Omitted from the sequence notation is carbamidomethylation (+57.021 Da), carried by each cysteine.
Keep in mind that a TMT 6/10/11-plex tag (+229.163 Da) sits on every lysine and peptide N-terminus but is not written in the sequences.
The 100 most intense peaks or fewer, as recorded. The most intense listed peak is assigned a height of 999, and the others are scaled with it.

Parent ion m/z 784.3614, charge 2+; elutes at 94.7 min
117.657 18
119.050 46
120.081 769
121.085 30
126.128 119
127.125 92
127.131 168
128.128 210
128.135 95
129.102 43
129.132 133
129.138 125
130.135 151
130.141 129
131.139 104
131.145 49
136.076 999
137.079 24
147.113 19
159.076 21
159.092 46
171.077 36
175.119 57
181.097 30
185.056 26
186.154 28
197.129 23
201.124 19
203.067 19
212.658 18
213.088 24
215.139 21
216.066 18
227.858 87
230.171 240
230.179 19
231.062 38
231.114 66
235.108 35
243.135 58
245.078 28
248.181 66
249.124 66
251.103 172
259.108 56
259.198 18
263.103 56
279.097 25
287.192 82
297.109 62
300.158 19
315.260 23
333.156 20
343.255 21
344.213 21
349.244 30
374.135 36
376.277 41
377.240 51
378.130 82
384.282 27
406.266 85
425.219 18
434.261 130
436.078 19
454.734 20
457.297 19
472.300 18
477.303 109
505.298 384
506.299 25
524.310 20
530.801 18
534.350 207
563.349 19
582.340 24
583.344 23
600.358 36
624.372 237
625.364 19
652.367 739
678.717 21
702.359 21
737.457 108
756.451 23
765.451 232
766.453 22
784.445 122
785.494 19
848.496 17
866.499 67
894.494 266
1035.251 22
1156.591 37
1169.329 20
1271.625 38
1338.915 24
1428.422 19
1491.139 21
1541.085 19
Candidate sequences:
  GFAFIEFDDYD, probability 99%
Modified residues: only the fixed ones
Calculated mass: 1566.7081 Da
Intensity explained: 75%
Bonds covered: 8 of 10
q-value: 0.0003
Protein: Heterogeneous nuclear ribonucleoprotein 87F (Hrb87F, P48810)
Order not shown by the fragments: F7-D8, Y10-D11
Matched peaks: 297.11 y2, 287.19 b1, 434.26 b2, 505.30 b3, 652.37 b4, 765.45 b5, 894.49 b6, 1156.59 b8, 1271.63 b9, 279.10 y2-H2O, 259.20 a1, 406.27 a2, 477.30 a3, 624.37 a4, 737.46 a5, 866.50 a6, 203.07 internal DD-CO, 215.14 internal IE-CO, 231.06 internal DD, 235.11 internal FD-CO, 243.14 internal IE, 263.10 internal FD, 378.13 internal FDD, 120.08 Imm-F, 136.08 Imm-Y, 230.17 intact tag, 126.13 reporter ion, 127.13 reporter ion, 127.13 reporter ion, 128.13 reporter ion, 128.14 reporter ion, 129.13 reporter ion, 129.14 reporter ion, 130.14 reporter ion, 130.14 reporter ion, 131.14 reporter ion, 131.15 reporter ion, 121.09 Imm-F isotope, 137.08 Imm-Y isotope, 506.30 b3 isotope, 766.45 b5 isotope

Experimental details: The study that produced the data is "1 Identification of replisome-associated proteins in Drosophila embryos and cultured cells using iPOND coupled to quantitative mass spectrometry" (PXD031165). Organism(s): Drosophila melanogaster. Recorded for this sample: extract: iPOND streptavidin pull-down of EdU-labelled nascent chromatin; multiplexed conditions: EdU pulse and thymidine chase replicates. enzyme=trypsin. Note that fragmentation was by HCD.